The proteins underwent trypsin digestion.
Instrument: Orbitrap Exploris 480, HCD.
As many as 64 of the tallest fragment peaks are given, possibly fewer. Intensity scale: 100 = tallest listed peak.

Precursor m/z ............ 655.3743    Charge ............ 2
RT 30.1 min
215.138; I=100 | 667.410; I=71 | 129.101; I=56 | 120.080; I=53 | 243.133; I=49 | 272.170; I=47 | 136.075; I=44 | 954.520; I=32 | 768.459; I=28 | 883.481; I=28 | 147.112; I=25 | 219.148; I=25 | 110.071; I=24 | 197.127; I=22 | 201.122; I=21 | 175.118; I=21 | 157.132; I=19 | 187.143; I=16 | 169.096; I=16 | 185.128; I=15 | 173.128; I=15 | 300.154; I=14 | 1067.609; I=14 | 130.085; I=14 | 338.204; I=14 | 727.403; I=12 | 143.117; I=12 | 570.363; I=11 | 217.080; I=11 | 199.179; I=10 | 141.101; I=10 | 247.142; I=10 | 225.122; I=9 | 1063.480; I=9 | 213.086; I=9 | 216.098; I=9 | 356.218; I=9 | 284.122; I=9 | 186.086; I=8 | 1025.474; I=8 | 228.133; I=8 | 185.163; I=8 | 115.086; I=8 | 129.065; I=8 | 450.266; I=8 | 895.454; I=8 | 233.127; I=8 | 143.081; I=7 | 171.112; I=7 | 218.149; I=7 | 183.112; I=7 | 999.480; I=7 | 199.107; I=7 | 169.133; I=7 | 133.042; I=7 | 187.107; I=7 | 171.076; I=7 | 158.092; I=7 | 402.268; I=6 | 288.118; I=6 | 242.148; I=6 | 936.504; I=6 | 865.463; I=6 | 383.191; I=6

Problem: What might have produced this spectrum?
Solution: EILADTPPALAAK - 99%

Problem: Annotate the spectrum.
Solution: 115.09 AA-CO internal, 129.10 y1-H2O, 130.09 y1-NH3, 141.10 PA-CO internal, 143.08 AA internal, 147.11 y1, 157.13 LA-CO internal, 169.10 PA internal, 171.11 TP-CO internal, 185.13 LA internal, 199.11 TP internal, 201.12 y2-NH3, 215.14 a2, 217.08 DT internal, 218.15 y2, 225.12 b2-H2O, 243.13 b2, 288.12 ADT internal, 300.15 LAD internal, 338.20 b3-H2O, 356.22 b3, 402.27 y4, 450.27 PPALA internal, 570.36 y6, 667.41 y7, 768.46 y8, 865.46 y9-H2O, 883.48 y9, 936.50 y10-H2O, 954.52 y10, 1067.61 y11

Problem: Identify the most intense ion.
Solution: That's a2 at m/z 215.138, in other words the first 2 residues (EI), charge 1+, minus CO.